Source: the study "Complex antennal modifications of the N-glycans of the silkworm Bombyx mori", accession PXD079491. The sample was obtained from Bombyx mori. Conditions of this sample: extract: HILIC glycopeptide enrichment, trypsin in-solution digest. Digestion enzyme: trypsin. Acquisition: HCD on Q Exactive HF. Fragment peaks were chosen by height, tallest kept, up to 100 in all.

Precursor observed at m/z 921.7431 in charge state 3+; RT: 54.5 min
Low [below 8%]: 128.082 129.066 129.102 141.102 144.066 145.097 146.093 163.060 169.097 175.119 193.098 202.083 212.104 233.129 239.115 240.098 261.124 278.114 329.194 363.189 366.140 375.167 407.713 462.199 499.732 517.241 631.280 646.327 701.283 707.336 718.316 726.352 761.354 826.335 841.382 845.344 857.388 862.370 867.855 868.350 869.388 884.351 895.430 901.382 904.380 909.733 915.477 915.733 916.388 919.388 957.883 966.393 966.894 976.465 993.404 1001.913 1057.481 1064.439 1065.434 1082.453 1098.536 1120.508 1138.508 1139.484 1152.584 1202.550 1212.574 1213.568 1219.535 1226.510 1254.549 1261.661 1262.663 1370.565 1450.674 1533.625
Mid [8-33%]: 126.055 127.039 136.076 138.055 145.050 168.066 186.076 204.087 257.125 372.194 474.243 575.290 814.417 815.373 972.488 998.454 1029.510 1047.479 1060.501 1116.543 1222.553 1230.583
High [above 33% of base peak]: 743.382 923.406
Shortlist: {"QQPYNSGSGYGSSGYNSGGTAPATGNQR": "near certain"}
Mods: none
Calculated mass: 2762.1917 Da
Intensity explained: 53%
Bond coverage: 21 of 27
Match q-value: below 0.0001
Organism: Bombyx mori
Measured neutral mass: 2762.207 Da
Order taken from the database: P3-Y4, G7-S8, G19-T20, G25-Q27
Annotated peaks: 743.382 is y7, 136.076 is Imm-Y, 814.417 is y8, 372.194 is y7(2+), 1029.510 is y11, 1116.543 is y12, 575.290 is y5, 257.125 is b2, 1230.583 is y13, 972.488 is y10, 474.243 is y4, 915.733 is parent-H2O(3+), 375.167 is internal PYN, 901.382 is b9-H2O, 646.327 is y6, 175.119 is y1, 240.098 is b2-NH3, 1082.453 is b10, 726.352 is y7-NH3, 202.083 is internal NS, 407.713 is y8(2+), 239.115 is b2-H2O, 169.097 is internal AP, 233.129 is internal PY-CO, 1065.434 is b10-NH3, 1139.484 is b11, 141.102 is internal AP-CO, 631.280 is b5, 1213.568 is y13-NH3, 1212.574 is y13-H2O, 919.388 is b9, 841.382 is y18(2+), 1533.625 is b15, 1226.510 is b12, 1064.439 is b10-H2O, 862.370 is b8, 1370.565 is b14, 278.114 is internal YN, 363.189 is y7-H2O(2+), 462.199 is internal PYNS, 1098.536 is y12-H2O, 718.316 is b6, 517.241 is b4, 261.124 is internal PY, 845.344 is b8-NH3, 1450.674 is y15